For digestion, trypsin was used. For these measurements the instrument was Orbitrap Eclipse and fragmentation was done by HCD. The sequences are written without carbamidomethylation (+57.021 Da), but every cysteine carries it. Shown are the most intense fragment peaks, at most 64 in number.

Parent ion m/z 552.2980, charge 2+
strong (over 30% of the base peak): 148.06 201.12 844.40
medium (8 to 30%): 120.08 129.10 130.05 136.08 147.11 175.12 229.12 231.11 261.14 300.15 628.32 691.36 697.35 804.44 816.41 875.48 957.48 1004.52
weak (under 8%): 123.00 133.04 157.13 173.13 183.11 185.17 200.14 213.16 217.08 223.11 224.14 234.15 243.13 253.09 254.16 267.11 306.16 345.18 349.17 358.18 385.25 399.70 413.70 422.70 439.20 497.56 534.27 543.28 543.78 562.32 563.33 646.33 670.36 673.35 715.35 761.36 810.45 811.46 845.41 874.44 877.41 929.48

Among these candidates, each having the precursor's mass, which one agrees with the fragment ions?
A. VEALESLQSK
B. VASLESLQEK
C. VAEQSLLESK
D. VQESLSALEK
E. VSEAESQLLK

A - VEALESLQSK. The counts of b and y ions that match are 10 for A, 3 for B, 7 for C, 4 for D and 4 for E.

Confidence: near certain
Interpreted peaks:
y1-H2O	129.10
y1	147.11
a2	201.12
b2	229.12
y2	234.15
b3	300.15
y3-NH3	345.18
parent-NH3 2+	543.78
y5	562.32
y6-H2O	673.35
y6	691.36
y7	804.44
y8	875.48
a9	929.48
b9	957.48
y9	1004.52